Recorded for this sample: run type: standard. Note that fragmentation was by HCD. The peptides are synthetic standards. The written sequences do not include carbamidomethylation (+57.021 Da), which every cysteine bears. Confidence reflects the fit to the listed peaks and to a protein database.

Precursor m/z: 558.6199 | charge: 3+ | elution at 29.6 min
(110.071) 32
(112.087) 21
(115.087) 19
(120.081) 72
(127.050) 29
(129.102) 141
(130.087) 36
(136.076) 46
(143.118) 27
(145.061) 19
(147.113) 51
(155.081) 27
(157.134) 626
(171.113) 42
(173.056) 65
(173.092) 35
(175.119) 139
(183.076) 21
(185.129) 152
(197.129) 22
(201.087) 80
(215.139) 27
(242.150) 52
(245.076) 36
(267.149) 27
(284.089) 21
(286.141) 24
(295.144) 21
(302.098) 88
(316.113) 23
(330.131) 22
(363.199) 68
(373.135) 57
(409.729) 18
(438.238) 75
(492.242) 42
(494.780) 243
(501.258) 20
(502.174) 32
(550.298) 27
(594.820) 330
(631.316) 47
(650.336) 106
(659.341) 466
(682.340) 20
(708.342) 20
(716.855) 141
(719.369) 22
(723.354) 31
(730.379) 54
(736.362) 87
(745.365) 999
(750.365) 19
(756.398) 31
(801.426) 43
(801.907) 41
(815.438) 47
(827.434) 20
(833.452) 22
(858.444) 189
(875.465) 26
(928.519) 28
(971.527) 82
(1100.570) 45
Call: ALGDEAELGAVRETSR (99%)
PTMs: none
Monoisotopic mass: 1672.8380 Da
Mass error: -0.1 ppm
Explained intensity: 85%
Backbone bonds with an ion: 11 of 15
Order not shown by the fragments: A6-E7, A10-R12, T14-S15
Peak assignments: 112.087 (R-17 immonium), 143.118 (internal LG-28), 145.061 (internal GD-28), 157.134 (a2), 171.113 (internal LG), 173.056 (internal GD), 173.092 (internal EA-28), 175.119 (y1), 183.076 (internal EA-18), 185.129 (b2), 201.087 (internal EA), 242.150 (b3), 245.076 (internal DE), 284.089 (internal GDE-18), 286.141 (internal LGD), 302.098 (internal GDE), 316.113 (internal DEA), 330.131 (internal EAE), 363.199 (y3), 373.135 (internal GDEA), 409.729 (y7(2+)), 438.238 (y8(2+)), 492.242 (y4), 494.780 (y9(2+)), 550.298 (y10-18(2+)), 594.820 (y11(2+)), 631.316 (y5-17), 650.336 (y12-18(2+)), 659.341 (y12(2+)), 708.342 (y13-17(2+)), 716.855 (y13(2+)), 730.379 (y6-17), 736.362 (y14-18(2+)), 745.365 (y14(2+)), 750.365 (b15(2+)), 801.426 (y7-17), 801.907 (y15(2+)), 858.444 (y8-17), 875.465 (y8), 971.527 (y9-17), 1100.570 (y10-17)